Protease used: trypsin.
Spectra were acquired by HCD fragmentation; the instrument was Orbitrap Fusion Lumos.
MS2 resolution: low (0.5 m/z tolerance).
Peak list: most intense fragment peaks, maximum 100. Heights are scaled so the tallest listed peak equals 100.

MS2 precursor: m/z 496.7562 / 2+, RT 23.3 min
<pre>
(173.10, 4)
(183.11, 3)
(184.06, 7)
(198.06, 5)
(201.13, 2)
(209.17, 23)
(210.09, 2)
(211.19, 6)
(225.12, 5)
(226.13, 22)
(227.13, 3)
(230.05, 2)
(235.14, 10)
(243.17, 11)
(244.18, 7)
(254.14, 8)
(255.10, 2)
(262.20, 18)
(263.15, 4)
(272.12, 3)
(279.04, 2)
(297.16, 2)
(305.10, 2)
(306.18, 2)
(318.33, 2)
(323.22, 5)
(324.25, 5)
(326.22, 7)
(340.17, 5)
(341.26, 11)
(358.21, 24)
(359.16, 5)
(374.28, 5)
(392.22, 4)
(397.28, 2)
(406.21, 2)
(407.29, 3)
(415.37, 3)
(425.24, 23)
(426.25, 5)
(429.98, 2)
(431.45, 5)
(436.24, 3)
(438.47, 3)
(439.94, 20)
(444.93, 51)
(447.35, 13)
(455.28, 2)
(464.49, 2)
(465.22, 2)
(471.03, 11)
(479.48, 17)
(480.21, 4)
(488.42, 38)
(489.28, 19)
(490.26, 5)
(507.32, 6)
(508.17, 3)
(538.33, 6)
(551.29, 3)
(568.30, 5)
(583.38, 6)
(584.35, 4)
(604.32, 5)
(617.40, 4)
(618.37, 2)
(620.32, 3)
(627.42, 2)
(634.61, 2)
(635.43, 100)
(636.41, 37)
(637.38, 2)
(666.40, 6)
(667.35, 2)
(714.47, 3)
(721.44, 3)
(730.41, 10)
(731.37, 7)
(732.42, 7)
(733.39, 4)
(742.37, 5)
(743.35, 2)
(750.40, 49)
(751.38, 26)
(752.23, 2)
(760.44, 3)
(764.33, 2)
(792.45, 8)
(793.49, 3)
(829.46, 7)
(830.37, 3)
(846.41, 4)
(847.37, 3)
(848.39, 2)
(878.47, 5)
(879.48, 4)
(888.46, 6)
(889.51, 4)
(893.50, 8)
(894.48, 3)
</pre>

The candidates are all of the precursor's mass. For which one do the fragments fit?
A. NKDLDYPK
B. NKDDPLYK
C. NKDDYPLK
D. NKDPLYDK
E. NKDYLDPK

Pick D, NKDPLYDK. Matches (b and y ions) = 11 for A, 8 for B, 10 for C, 14 for D and 11 for E.

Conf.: 99%
Peaks accounted for: b2-H2O = 225.12; b2-NH3 = 226.13; b2 = 243.17; y2 = 262.20; b3-H2O = 340.17; b3-NH3 = 341.26; b3 = 358.21; b3 M+1 = 359.16; y3 = 425.24; y3 M+1 = 426.25; y7 2+ = 439.94; b4 = 455.28; y4 = 538.33; b5-NH3 = 551.29; b5 = 568.30; y5-H2O = 617.40; y5 = 635.43; y5 M+1 = 636.41; y6 = 750.40; y6 M+1 = 751.38; b7 = 846.41; b7 M+1 = 847.37; y7 = 878.47